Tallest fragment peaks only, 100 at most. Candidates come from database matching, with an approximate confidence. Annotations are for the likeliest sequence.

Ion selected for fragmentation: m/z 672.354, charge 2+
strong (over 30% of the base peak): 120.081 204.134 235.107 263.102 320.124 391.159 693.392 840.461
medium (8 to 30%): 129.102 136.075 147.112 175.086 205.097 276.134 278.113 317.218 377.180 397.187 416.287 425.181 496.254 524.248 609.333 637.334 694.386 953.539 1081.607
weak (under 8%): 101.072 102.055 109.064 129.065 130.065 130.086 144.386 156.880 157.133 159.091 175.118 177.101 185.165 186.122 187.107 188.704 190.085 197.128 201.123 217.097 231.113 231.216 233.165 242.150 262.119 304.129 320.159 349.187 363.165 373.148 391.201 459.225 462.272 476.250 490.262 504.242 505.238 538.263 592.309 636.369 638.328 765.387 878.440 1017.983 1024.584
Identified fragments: y1 (147.11), y2 (204.13), y3 (317.22), y4 (416.29), y6 (636.37), y7 (693.39), y8 (840.46), y9 (953.54), y10 (1024.58), y11 (1081.61), b2 (263.10), b3 (320.12), b4 (391.16), b5 (504.24), y1-H2O (129.10), y1-NH3 (130.09), y2-H2O (186.12), y2-NH3 (187.11), b4-H2O (373.15), a2 (235.11), a4 (363.17), a5 (476.25), internal GA-CO (101.07), internal GA (129.07), internal FG-CO (177.10), internal FG (205.10), internal GAL (242.15), internal FGG (262.12), internal FGA (276.13), internal GGY (278.11), internal GYV (320.16), internal GGYV (377.18), internal FGGY (425.18), F immonium (120.08), Y immonium (136.08)
Candidate peptides:
#1 DFGALFGGYVIGK (99%)
PTMs: none; Formula: C65H94N14O17; Calculated monoisotopic mass: 1342.6921 Da; Share of listed intensity explained: 81%; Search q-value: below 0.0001; Protein's organism: Mytilus edulis; Residues whose order the peaks leave open: D1-F2, G8-Y9

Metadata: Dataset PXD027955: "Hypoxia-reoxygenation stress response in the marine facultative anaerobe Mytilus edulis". Sample organism: Mytilus edulis. Experimental condition: material: digestive gland mitochondria; extract: phosphoprotein enrichment; treatment: hypoxia-reoxygenation (10 min anoxia, 15 min reoxygenation). The digesting enzyme was trypsin. The measurements were made on Q Exactive.